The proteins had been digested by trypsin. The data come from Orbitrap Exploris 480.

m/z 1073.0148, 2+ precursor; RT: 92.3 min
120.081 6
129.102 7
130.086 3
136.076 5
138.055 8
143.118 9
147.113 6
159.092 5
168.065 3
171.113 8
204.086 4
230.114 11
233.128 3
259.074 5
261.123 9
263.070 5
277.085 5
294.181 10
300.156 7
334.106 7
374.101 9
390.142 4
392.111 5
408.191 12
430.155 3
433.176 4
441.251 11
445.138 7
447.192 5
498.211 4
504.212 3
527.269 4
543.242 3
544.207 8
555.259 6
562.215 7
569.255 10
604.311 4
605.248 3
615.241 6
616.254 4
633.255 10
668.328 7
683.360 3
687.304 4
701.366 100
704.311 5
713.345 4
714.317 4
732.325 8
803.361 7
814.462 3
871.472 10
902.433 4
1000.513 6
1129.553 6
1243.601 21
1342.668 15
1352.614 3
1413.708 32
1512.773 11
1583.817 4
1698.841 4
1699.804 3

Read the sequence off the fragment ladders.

The precursor is at m/z 1073.0148, its charge is 2+, and its neutral mass is 2144.015 Da.

y series | from C-terminus | start H2O + H+ (19.018):
y1 147.113: +128.095 = K
y2 294.181: +147.068 = F
y3 441.251: +147.070 = F
y4 604.311: +163.060 = Y
y5 701.366: +97.055 = P
y7 871.472: +170.106 = a gap that fits A + V, or G + L/I (order open)
y8 1000.513: +129.041 = E
y9 1129.553: +129.040 = E
y10 1243.601: +114.048 = N
y11 1342.668: +99.067 = V
y12 1413.708: +71.040 = A
y13 1512.773: +99.065 = V
y14 1583.817: +71.044 = A
y15 1698.841: +115.024 = D
The last y ion falls 446.18 short of MH+, which corresponds to residues not identified by this step

Starting from a proton (1.007), the b series reads from the N-terminus:
b2 171.113: +170.106 = a gap that fits A + V, or G + L/I (order open)
b3 300.156: +129.043 = E
b4 447.192: +147.036 = M(+15.99)
b5 562.215: +115.023 = D
b6 633.255: +71.040 = A
b7 732.325: +99.070 = V
b8 803.361: +71.036 = A
b9 902.433: +99.072 = V

Putting the steps together: [170.106 Da]EM[Oxidation]DAVAVNEE[170.106 Da]PYFFK. This is not a full sequence.

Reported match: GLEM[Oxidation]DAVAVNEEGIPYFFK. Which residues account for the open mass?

GL weighs 170.106, for the gap of 170.106.
GI weighs 170.106, for the gap of 170.106.
Whole peptide: calculated 2144.014 Da, measured 2144.015.

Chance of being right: 99%
Marked peaks: immonium F (120.081) | y1-H2O (129.102) | y1-NH3 (130.086) | immonium Y (136.076) | a2 (143.118) | y1 (147.113) | b2 (171.113) | internal PY-CO (233.128) | internal EM[Oxidation]-H2O (259.074) | internal PY (261.123) | internal M[Oxidation]D (263.070) | internal EM[Oxidation] (277.085) | y2 (294.181) | b3 (300.156) | internal M[Oxidation]DA (334.106) | internal EM[Oxidation]D-H2O (374.101) | internal EM[Oxidation]D (392.111) | internal PYF (408.191) | internal NEEG (430.155) | internal M[Oxidation]DAV (433.176) | y3 (441.251) | b4 (447.192) | b5-H2O (544.207) | internal PYFF (555.259) | b5 (562.215) | b6-CH4SO (569.255) | y4 (604.311) | b6-H2O (615.241) | b6 (633.255) | b7-CH4SO (668.328) | y5 (701.366) | b7-H2O (714.317) | b7 (732.325) | b8 (803.361) | y7 (871.472) | b9 (902.433) | y8 (1000.513) | y9 (1129.553) | y10 (1243.601) | y11 (1342.668) | y12 (1413.708) | y13 (1512.773) | y14 (1583.817) | y15 (1698.841)